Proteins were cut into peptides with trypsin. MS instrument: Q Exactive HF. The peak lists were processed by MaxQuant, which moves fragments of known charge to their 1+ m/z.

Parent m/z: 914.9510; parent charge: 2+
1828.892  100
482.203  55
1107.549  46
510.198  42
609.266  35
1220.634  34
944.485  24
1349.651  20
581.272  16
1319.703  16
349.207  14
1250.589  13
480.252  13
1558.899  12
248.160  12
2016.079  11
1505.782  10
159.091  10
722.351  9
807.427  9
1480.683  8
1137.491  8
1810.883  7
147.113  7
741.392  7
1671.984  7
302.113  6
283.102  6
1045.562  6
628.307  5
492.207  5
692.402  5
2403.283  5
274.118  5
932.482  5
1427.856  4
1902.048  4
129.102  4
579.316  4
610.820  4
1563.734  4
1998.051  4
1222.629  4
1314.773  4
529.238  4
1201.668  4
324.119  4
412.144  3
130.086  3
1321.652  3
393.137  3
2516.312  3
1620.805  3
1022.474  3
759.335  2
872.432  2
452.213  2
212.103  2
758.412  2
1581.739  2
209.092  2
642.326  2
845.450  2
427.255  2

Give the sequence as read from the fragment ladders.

For precursor m/z 914.9510 and charge 2+: neutral mass 1827.887 Da.

y fragments, read from the C-terminus, starting with one water and one proton (19.018):
y1 147.113: +128.095 = K
y2 248.160: +101.047 = T
y3 349.207: +101.047 = T
y4 480.252: +131.045 = M
y5 579.316: +99.064 = V
y6 692.402: +113.086 = L/I
y7 807.427: +115.025 = D
y8 944.485: +137.058 = H
y9 1107.549: +163.064 = Y
y10 1220.634: +113.085 = L/I
y11 1319.703: +99.069 = V
y12 1505.782: +186.079 = W
y13 1620.805: +115.023 = D
Difference between MH+ and the last y ion: 208.09 = a gap that could be A + H

Starting from a proton (1.007), the b series reads from the N-terminus:
b2 209.092: +208.085 = a gap that could be A + H
b3 324.119: +115.027 = D
b4 510.198: +186.079 = W
b5 609.266: +99.068 = V
b6 722.351: +113.085 = L/I
b8 1022.474: +300.123 = a gap that could be H + Y, or N + W
b9 1137.491: +115.017 = D
b10 1250.589: +113.098 = L/I
b11 1349.651: +99.062 = V
b12 1480.683: +131.032 = M
b13 1581.739: +101.056 = T
Mass difference, last b ion to MH+ minus H2O: 229.15 = a gap that could be K + T

The steps fix {208.085}DWVLYHDLVMTTK, where a mass stands for residues that they leave open. Mass does not tell L from I, so L stands for either.

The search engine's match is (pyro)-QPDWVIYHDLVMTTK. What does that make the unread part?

208.085 = (pyro)-QP (calculated 208.085)
The peptide's calculated mass is 1827.887 Da.

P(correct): 99%
Peak annotations:
* 129.102 = y1-H2O
* 130.086 = y1-NH3
* 147.113 = y1
* 159.091 = imm(W)
* 209.092 = b2
* 248.160 = y2
* 274.118 = int(DW-CO)
* 302.113 = int(DW)
* 324.119 = b3
* 349.207 = y3
* 480.252 = y4
* 482.203 = a4
* 510.198 = b4
* 529.238 = int(IYHD)
* 579.316 = y5
* 581.272 = a5
* 609.266 = b5
* 610.820 = y10²⁺
* 692.402 = y6
* 722.351 = b6
* 807.427 = y7
* 944.485 = y8
* 1022.474 = b8
* 1107.549 = y9
* 1137.491 = b9
* 1220.634 = y10
* 1250.589 = b10
* 1319.703 = y11
* 1321.652 = a11
* 1349.651 = b11
* 1480.683 = b12
* 1505.782 = y12
* 1563.734 = b13-H2O
* 1581.739 = b13
* 1620.805 = y13
* 1828.892 = parent